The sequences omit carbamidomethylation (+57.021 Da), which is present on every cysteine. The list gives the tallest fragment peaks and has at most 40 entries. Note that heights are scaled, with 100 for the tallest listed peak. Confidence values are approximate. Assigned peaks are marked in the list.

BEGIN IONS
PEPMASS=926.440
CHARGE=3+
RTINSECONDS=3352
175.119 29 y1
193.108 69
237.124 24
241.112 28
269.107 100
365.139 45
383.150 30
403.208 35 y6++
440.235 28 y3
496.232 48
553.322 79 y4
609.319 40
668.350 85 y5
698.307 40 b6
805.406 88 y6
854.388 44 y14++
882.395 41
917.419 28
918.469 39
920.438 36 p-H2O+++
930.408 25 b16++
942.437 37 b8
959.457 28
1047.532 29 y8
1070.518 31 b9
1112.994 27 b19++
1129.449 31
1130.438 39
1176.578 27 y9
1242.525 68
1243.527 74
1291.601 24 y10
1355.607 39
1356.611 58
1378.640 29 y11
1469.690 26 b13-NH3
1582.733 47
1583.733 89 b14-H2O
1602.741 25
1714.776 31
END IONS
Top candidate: (pyro)-EDDSIRPFKVETSDEEIHDLHQR - likely, 65%
Precursor neutral mass: 2776.298 Da

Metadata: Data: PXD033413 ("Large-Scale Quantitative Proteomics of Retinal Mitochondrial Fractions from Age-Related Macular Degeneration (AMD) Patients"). The biological source of the sample is Homo sapiens. Sample conditions: material: retinal pigment epithelium, organelle-enriched fraction; clinical group: no AMD (Minnesota Grading System stage 1). enzyme=trypsin. The instrument was Orbitrap Fusion Lumos.